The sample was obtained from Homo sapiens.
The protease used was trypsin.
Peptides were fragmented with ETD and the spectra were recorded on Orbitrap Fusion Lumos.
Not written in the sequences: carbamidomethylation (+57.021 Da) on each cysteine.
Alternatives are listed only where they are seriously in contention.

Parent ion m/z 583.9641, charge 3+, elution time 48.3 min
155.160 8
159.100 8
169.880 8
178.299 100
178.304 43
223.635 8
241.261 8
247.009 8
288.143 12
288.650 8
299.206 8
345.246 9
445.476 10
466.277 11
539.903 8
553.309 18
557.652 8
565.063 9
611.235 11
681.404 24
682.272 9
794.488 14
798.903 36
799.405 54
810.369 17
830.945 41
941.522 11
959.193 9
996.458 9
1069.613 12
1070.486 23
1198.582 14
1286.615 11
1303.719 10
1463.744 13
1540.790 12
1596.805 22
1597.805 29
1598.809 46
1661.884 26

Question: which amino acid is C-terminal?
Arginine (R)

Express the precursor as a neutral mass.
With 1.00728 as the proton mass, (m/z − 1.00728) × 3 = 1748.870 Da.

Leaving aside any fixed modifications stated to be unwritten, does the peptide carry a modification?
Yes. Modification(s): oxidation on M8.

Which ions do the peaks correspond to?
m/z 159.100: z1
m/z 288.143: z2
m/z 611.235: z4
m/z 682.272: z5
m/z 810.369: z6
m/z 1070.486: z8
m/z 1198.582: z9
m/z 1596.805: z13
m/z 798.903: z13++
m/z 466.277: c4
m/z 553.309: c5
m/z 681.404: c6
m/z 794.488: c7
m/z 941.522: c8
m/z 1069.613: c9
m/z 1303.719: c11
m/z 1463.744: c12
m/z 1286.615: z10+H
m/z 1597.805: z13+H
m/z 799.405: z13++ 13C
m/z 1598.809: z13+H 13C

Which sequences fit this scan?
HTPLSKLM[Oxidation]KAYCER 99%